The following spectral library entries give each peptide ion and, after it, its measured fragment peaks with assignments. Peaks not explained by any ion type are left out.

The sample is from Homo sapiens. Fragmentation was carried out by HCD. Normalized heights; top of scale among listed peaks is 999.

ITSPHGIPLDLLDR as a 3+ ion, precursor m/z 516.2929
110.072  135 <Imm-H>, 175.119  590 <y1+>, 183.150  233 <IP-CO internal>, 187.144  254 <a2+>, 195.088  168 <HG internal>
197.129  53 <b2-H2O+>, 201.124  96 <LD-CO internal>, 211.144  45 <IP internal>, 215.140  128 <b2+>, 229.119  54 <LD internal>
235.120  209 <PH internal>, 273.120  43 <y2-NH3+>, 292.142  91 <PHG internal>, 308.172  160 <HGI internal>, 326.171  154 <PLD internal>
379.171  45 <SPHG internal>, 403.232  235 <y3+>, 405.227  53 <PHGI internal>, 421.243  153 <y7++>, 574.824  150 <y10++>
575.300  139 <b6-H2O+>, 593.308  151 <b6+>, 631.341  657 <y5+>, 678.394  43 <a7+>, 688.378  47 <b7-H2O+>
706.387  124 <b7+>, 744.429  210 <y6+>, 841.481  999 <y7+>, 954.570  44 <y8+>, 1011.583  240 <y9+>
1148.645  44 <y10+>
Estimated confidence: 0.99